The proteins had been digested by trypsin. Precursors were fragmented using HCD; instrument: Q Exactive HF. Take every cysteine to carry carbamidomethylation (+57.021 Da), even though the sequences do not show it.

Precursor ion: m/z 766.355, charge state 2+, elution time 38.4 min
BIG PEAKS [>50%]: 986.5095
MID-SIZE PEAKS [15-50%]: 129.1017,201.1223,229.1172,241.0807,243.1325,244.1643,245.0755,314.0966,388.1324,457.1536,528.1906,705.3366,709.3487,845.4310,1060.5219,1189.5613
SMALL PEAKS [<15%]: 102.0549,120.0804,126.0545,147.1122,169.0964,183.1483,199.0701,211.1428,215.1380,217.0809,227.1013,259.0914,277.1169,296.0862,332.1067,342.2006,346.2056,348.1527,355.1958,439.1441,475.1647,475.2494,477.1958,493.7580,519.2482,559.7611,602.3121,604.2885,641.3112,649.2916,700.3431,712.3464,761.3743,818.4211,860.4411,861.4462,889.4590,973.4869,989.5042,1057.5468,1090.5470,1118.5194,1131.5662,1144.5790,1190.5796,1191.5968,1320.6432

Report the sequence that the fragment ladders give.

The precursor has m/z 766.355 and charge 2+, which gives a neutral mass of 1530.695 Da.

We read the y series from the C-terminus, starting from water plus a proton (19.018):
y1 147.1122: +128.0944 = K
y3 346.2056: +199.0934 = possibly A + Q
y4 475.2494: +129.0438 = E
y5 604.2885: +129.0391 = E
y6 705.3366: +101.0481 = T
y7 818.4211: +113.0845 = L/I
y8 889.4590: +71.0379 = A
y9 986.5095: +97.0505 = P
y10 1057.5468: +71.0373 = A
y11 1144.5790: +87.0322 = S
Delta (MH+ - last y): 387.12 = residues not identified by this step

b ions, from the N-terminus, starting at a proton (1.007):
b2 259.0914: +258.0841 = tentatively E + E
b3 388.1324: +129.0410 = E
b4 475.1647: +87.0323 = S

So far the sequence reads <gap 258.0841>ESAPALTEE<gap 199.0934>K, with masses in place of the unread parts. Read L as L or I.

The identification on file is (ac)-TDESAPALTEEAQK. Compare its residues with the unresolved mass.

258.0841 Da is (ac)-TD, whose residues add up to 258.085.
199.0934 Da is AQ, whose residues add up to 199.096.
Its calculated mass is 1530.705 Da, and the precursor gives 1530.695.

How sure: confident, 99%
Peaks accounted for: imm E = 102.05 | y1-H2O = 129.10 | y1 = 147.11 | b2-H2O = 241.08 | b2 = 259.09 | DES-H2O internal = 314.10 | DES internal = 332.11 | y3 = 346.21 | b3 = 388.13 | b4-H2O = 457.15 | b4 = 475.16 | y4 = 475.25 | y9++ = 493.76 | b5-H2O = 528.19 | y5 = 604.29 | PALTEE internal = 641.31 | y6 = 705.34 | y7 = 818.42 | y8 = 889.46 | y9 = 986.51 | y10 = 1057.55 | y11 = 1144.58